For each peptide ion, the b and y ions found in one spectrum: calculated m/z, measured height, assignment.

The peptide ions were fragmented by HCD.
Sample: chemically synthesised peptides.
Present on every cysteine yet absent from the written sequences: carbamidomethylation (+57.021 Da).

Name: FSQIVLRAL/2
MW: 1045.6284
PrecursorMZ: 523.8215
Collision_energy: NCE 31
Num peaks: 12
132.102 3 y1
203.139 3 y2
235.108 10 b2
286.200 3 y5++
359.240 20 y3
363.166 13 b3
472.324 39 y4
476.250 5 b4
571.393 100 y5
684.477 82 y6
812.535 36 y7
899.567 25 y8

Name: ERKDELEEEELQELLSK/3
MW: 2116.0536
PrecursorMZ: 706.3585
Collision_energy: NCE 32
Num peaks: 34
147.113 25 y1
234.145 100 y2
265.140 2 b4++
286.151 9 b2
329.661 6 b5++
347.229 54 y3
359.211 3 y6++
386.203 13 b6++
414.246 4 b3
415.753 6 y7++
450.725 23 b7++
460.313 39 y4
515.246 28 b8++
529.273 21 b4
579.767 28 b9++
589.356 44 y5
644.289 34 b10++
658.315 31 b5
700.831 13 b11++
717.414 53 y6
764.860 9 b12++
771.400 24 b6
829.381 13 b13++
830.498 40 y7
885.923 4 b14++
900.442 27 b7
959.541 28 y8
1029.485 15 b8
1088.583 20 y9
1158.527 9 b9
1217.626 14 y10
1287.570 10 b10
1346.669 4 y11
1400.654 4 b11

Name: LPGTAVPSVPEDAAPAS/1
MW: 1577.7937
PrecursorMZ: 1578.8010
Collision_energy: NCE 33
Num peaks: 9
211.144 7 b2
274.140 57 y3
345.177 21 y4
440.250 49 b5
539.319 100 b6
723.404 39 b8
757.336 85 y8
822.472 41 b9
1040.490 46 y11

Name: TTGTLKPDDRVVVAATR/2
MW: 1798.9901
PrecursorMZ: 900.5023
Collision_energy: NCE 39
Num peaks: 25
175.119 100 y1
203.103 46 b2
260.124 26 b3
276.167 13 y2
347.204 8 y3
361.172 51 b4
418.241 18 y4
436.277 56 y8++
474.256 10 b5
493.791 90 y9++
517.309 21 y5
543.283 5 b10++
599.831 41 y11++
602.351 8 b6
616.378 21 y6
663.878 18 y12++
715.446 33 y7
720.420 10 y13++
727.404 5 b14++
799.455 13 y15++
871.547 28 y8
986.574 13 y9
1085.559 8 b10
1198.654 10 y11
1597.902 8 y15

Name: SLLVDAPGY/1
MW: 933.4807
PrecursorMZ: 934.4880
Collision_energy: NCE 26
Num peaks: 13
201.123 6 b2
239.103 1 y2
314.207 26 b3
336.155 100 y3
407.193 25 y4
413.276 9 b4
522.219 4 y5
528.303 13 b5
599.340 35 b6
621.288 4 y6
696.393 2 b7
734.372 2 y7
753.414 2 b8

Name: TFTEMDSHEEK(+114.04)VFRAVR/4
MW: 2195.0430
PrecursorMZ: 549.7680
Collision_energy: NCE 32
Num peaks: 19
175.119 11 y1
249.123 19 b2
350.171 2 b3
462.253 11 y10+++
491.264 30 y11+++
495.304 6 y7++
529.606 12 y12+++
559.825 12 y8++
573.286 40 y13+++
616.300 22 y14+++
624.346 36 y9++
649.983 100 y15+++
692.876 21 y10++
699.006 7 y16+++
736.392 43 y11++
793.905 48 y12++
859.426 74 y13++
923.947 14 y14++
974.471 3 y15++

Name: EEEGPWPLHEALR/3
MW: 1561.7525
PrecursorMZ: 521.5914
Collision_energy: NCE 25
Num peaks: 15
175.119 1 y1
259.092 7 b2
313.174 8 y5++
359.240 2 y3
369.716 3 y6++
418.243 100 y7++
488.283 4 y4
511.283 14 y8++
559.809 30 y9++
588.320 56 y10++
625.342 6 y5
652.841 25 y11++
717.362 2 y12++
738.426 2 y6
835.478 17 y7

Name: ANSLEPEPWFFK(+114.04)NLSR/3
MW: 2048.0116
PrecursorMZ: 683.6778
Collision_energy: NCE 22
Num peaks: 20
175.119 1 y1
186.087 12 b2
262.151 2 y2
273.119 8 b3
386.203 3 b4
439.746 3 y6++
489.278 3 y4
513.280 3 y7++
515.246 10 b5
654.846 23 y9++
719.367 1 y10++
731.416 3 y5
767.894 100 y11++
832.415 28 y12++
878.484 4 y6
888.957 12 y13++
932.473 33 y14++
1024.473 1 b9
1025.553 4 y7
1308.685 3 y9

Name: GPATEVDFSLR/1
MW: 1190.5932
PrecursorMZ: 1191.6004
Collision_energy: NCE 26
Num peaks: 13
175.119 15 y1
288.203 5 y2
375.235 6 y3
522.303 100 y4
555.277 3 b6
637.330 5 y5
670.304 3 b7
736.399 16 y6
817.373 4 b8
904.405 4 b9
966.489 4 y8
1017.489 5 b10
1037.526 21 y9

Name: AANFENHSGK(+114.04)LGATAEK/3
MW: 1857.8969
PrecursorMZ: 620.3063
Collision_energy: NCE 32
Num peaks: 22
143.081 55 b2
147.113 29 y1
257.124 30 b3
276.155 21 y2
347.193 21 y3
404.193 6 b4
448.240 23 y4
519.277 15 y5
576.299 94 y6
606.820 31 y11++
663.842 36 y12++
689.383 58 y7
728.363 50 y13++
801.897 92 y14++
858.919 100 y15++
894.437 20 y16++
928.391 8 b9
931.521 7 y8
988.542 26 y9
1075.574 39 y10
1212.633 11 y11
1326.676 6 y12

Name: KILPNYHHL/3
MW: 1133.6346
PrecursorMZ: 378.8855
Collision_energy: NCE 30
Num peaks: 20
132.102 15 y1
136.078 55 imm(Y)
203.614 3 y3++
242.186 5 b2
269.161 61 y2
285.145 13 y4++
342.167 1 y5++
355.270 38 b3
390.693 100 y6++
406.220 32 y3
447.235 20 y7++
452.323 8 b4
502.277 1 b8++
503.777 2 y8++
566.366 6 b5
569.283 15 y4
683.326 13 y5
780.379 32 y6
866.488 5 b7
893.463 1 y7